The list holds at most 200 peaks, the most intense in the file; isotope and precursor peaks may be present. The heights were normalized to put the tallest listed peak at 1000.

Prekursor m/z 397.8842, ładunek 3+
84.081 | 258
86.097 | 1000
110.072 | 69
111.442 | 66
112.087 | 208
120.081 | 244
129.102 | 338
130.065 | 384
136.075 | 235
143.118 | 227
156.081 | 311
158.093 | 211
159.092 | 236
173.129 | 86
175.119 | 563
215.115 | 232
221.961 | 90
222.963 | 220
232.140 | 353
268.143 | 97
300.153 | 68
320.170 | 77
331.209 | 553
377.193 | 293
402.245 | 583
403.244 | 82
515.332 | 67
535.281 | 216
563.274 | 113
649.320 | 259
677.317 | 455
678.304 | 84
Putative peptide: RYGWNLAVGR, probability 99%
Formula: C54H82N18O13 | Explained intensity: 68% | Backbone bonds with an ion: 8 of 9 | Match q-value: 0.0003 | Protein: Zinc protease (SAMN04488557_2613, A0A1I7NLN6) | Location: 401-410 | Observed mass: 1190.631 Da | Order not shown by the fragments: R1-Y2
Ions assigned: 86.097: immonium L/I, 112.087: immonium R-NH3, 136.075: immonium Y, 158.093: y1-NH3, 159.092: immonium W, 175.119: y1, 215.115: y2-NH3, 232.140: y2, 320.170: b2, 331.209: y3, 377.193: b3, 402.245: y4, 515.332: y5, 535.281: a4, 563.274: b4, 649.320: a5, 677.317: b5

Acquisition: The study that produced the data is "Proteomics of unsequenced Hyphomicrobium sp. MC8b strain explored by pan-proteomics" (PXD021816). Material from Hyphomicrobium sp. MC8b was analysed. Cell pellets lysed in LDS buffer with bead beating; short SDS-PAGE, single gel band in-gel trypsin digestion; nanoLC C18 90-min gradient on Q Exactive HF, Top20 data-dependent HCD, label-free quantification. Sample conditions: strain: MC8b; material: cells; medium: mineral minimal medium; time: exponential phase; genome: PRJEB40967. Protease for the digest: trypsin. The data come from Q Exactive HF.